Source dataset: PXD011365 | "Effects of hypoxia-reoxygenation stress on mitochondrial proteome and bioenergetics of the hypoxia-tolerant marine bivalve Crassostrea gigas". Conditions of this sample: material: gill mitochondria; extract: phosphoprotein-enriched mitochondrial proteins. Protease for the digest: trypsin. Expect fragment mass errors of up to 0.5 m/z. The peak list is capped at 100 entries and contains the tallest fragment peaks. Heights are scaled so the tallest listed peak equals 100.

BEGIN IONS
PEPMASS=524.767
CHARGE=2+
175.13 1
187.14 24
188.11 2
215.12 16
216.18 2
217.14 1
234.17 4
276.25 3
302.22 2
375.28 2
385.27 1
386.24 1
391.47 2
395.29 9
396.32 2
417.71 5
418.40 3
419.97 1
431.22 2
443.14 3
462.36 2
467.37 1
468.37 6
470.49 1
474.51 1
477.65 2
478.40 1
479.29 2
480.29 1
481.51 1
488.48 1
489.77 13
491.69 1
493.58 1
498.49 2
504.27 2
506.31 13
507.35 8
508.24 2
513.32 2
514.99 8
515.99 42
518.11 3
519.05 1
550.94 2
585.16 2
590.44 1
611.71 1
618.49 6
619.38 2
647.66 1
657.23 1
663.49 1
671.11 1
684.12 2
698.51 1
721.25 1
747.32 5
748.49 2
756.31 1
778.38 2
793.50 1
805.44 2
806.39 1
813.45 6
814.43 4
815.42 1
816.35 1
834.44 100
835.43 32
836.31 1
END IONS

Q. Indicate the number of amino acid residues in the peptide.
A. 9 residues.

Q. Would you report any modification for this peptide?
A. Negative.

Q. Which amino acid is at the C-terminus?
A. R, that is, arginine.

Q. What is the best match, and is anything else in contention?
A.
#1 TISENEVTR	secure, 99%

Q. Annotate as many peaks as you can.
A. {"187.14": "a2", "215.12": "b2", "276.25": "y2", "375.28": "y3", "417.71": "y7 2+", "515.99": "precursor-H2O 2+", "618.49": "y5", "619.38": "y5 iso1", "747.32": "y6", "748.49": "y6 iso1", "834.44": "y7", "835.43": "y7 iso1"}